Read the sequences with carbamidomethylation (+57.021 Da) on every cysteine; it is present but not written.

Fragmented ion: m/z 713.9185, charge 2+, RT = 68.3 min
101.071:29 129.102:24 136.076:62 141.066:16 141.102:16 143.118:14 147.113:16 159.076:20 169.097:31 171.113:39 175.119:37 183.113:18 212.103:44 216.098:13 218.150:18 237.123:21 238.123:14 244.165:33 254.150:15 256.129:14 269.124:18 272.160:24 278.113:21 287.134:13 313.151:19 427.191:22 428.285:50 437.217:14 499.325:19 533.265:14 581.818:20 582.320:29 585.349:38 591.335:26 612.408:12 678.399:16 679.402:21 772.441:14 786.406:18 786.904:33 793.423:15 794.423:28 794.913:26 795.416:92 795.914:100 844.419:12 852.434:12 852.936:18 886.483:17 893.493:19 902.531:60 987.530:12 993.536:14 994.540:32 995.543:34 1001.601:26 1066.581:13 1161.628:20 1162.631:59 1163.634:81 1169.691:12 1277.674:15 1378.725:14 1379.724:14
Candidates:
1. VASPAVGGSINIITK	secure, 99%
Elemental formula: C63H111N17O20
Monoisotopic mass: 1425.8191 Da
Error: +2.3 ppm
Cleavages seen: 7 of 14
Measured neutral mass: 1425.822 Da
Peak assignments:
ion	m/z
y1+	147.113
y9+	902.531
y10+	1001.601
y12+	1169.691
y12++	585.349
b2+	171.113
b7+	582.320
b12+	1066.581
y1-H2O+	129.102
a2+	143.118
Probably mixed in: GTQFVSNASCTTNCLAPIAK (3+, m/z 714.01): b2+ 159.076, y2+ 218.150, b3+ 287.134, y4+ 428.285, y5+ 499.325, y6+ 612.408, y7+ 772.441, y8+ 886.483, y9+ 987.530

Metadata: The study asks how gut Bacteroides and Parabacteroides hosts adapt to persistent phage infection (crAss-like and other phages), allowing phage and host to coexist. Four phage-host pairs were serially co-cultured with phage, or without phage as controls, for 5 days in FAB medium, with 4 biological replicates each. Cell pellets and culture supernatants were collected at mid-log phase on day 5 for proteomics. Digestion protease: trypsin. Instrument: Orbitrap Exploris 480, HCD.